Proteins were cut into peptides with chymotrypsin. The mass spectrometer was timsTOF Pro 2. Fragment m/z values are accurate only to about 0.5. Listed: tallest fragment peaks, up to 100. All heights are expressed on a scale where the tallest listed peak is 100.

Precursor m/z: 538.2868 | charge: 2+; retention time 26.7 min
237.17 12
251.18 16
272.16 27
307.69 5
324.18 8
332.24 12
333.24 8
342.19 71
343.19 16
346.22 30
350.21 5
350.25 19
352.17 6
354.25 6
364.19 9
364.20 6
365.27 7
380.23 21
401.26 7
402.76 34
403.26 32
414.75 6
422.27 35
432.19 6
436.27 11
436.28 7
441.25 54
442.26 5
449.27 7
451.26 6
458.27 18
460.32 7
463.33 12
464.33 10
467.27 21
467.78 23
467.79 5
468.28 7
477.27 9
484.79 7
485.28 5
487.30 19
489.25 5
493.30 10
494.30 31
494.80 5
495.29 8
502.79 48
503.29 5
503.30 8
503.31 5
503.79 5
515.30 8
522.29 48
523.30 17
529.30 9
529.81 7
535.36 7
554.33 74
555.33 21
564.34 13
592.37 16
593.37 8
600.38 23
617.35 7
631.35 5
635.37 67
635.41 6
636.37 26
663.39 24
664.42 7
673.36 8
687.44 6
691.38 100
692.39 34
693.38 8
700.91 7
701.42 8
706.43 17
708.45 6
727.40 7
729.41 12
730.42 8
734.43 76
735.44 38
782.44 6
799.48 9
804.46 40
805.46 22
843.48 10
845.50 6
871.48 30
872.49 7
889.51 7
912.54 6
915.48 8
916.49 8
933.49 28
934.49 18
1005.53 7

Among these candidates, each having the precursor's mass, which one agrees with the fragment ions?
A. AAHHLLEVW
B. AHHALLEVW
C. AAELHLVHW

AAELHLVHW (C).

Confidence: 0.99
Interpreted peaks:
- 272.16: b3
- 324.18: y2-H2O
- 342.19: y2
- 346.22: y5(2+)
- 402.76: y6(2+)
- 441.25: y3
- 442.26: y3 13C
- 467.27: y7(2+)
- 502.79: y8(2+)
- 522.29: b5
- 523.30: b5 13C
- 529.30: precursor-H2O(2+)
- 554.33: y4
- 555.33: y4 13C
- 617.35: b6-H2O
- 635.37: b6
- 673.36: y5-H2O
- 691.38: y5
- 692.39: y5 13C
- 706.43: a7
- 734.43: b7
- 735.44: b7 13C
- 804.46: y6
- 805.46: y6 13C
- 843.48: a8
- 871.48: b8
- 872.49: b8 13C
- 915.48: y7-H2O
- 933.49: y7
- 934.49: y7 13C